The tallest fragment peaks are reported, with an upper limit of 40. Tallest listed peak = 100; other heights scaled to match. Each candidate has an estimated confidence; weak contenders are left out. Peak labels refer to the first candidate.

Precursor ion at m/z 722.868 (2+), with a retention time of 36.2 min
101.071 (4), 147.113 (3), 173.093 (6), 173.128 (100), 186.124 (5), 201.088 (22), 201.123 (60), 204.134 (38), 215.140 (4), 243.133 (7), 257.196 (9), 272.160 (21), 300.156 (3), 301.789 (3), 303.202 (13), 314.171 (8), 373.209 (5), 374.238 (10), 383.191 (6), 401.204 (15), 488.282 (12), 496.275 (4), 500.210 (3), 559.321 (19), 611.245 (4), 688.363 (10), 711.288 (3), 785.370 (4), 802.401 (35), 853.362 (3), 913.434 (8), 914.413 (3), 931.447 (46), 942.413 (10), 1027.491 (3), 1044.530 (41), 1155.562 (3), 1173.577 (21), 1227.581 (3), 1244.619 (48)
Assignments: 147.113 is y(1)+, 173.093 is internal AE-CO, 173.128 is a(2)+, 186.124 is y(2)-H2O+, 201.088 is internal AE, 201.123 is b(2)+, 204.134 is y(2)+, 215.140 is internal EL-CO, 243.133 is internal EL, 272.160 is b(3)+, 300.156 is internal VAE, 303.202 is y(3)+, 314.171 is internal AEL, 373.209 is a(4)+, 374.238 is y(4)+, 383.191 is b(4)-H2O+, 401.204 is b(4)+, 488.282 is y(5)+, 496.275 is b(5)-H2O+, 559.321 is y(6)+, 688.363 is y(7)+, 785.370 is y(8)-NH3+, 802.401 is y(8)+, 913.434 is y(9)-H2O+, 914.413 is y(9)-NH3+, 931.447 is y(9)+, 1044.530 is y(10)+, 1155.562 is y(11)-H2O+, 1173.577 is y(11)+, 1227.581 is y(12)-NH3+, 1244.619 is y(12)+
Best candidate: TVAELENEANAVGK
Match probability: 99%
Modified residues: none | Chemical formula: C60H101N17O24 | Calculated monoisotopic mass: 1443.7205 Da | Share of listed intensity explained: 93% | Bond coverage: 12 of 13 | Protein match: Alpha/beta hydrolase fold-3 domain-containing protein (SMACR_03885, A0A8S8ZKD8) | Observed mass: 1443.721 Da | Order not fixed by the main ion series: T1-V2

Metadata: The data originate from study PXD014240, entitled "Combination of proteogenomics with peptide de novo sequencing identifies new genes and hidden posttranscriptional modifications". Species: Sordaria macrospora. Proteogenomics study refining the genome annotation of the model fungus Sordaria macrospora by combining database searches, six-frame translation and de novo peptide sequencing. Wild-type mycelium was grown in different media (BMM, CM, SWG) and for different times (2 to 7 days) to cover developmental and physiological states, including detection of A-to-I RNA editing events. Digestion enzyme: trypsin.